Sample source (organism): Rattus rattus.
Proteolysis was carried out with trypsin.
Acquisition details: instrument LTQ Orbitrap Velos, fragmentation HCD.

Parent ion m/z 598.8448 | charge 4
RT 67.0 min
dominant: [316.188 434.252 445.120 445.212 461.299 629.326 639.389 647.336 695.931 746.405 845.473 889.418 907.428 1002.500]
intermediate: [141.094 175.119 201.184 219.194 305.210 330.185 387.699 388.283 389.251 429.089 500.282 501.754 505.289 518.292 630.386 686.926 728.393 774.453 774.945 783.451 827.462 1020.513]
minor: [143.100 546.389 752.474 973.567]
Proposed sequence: [+304.2054]-EAT[-18.0106]ADDLIK[+304.2054]VVEELTR
Est. probability: 0.60
Lower-ranked matches: [+304.2054]-EATAD[-18.0106]DLIK[+304.2054]VVEELTR [0.20]; [+304.2054]-EATADD[-18.0106]LIK[+304.2054]VVEELTR [0.05]
Positional isomers that this scan does not fully resolve.
Protein: DNA damage-binding protein 1 (Ddb1, Q9ESW0)
Ion assignments under the best match: 639.389 [y8²⁺]; 889.418 [b6]; 647.336 [y5]; 746.405 [y6]; 1002.500 [b7]; 845.473 [y7]; 434.252 [b1]; 695.931 [y9²⁺]; 629.326 [y5-H2O]; 305.210 [cleaved tag]; 630.386 [y8-H2O²⁺]; 518.292 [y4]; 728.393 [y6-H2O]; 774.453 [b9²⁺]; 505.289 [b2]; 774.945 [b9²⁺+i]; 827.462 [y7-H2O]; 686.926 [y9-H2O²⁺]; 389.251 [y3]; 500.282 [y4-H2O]; 175.119 [y1]; 546.389 [int IK[+304.2054]]; 752.474 [y10²⁺]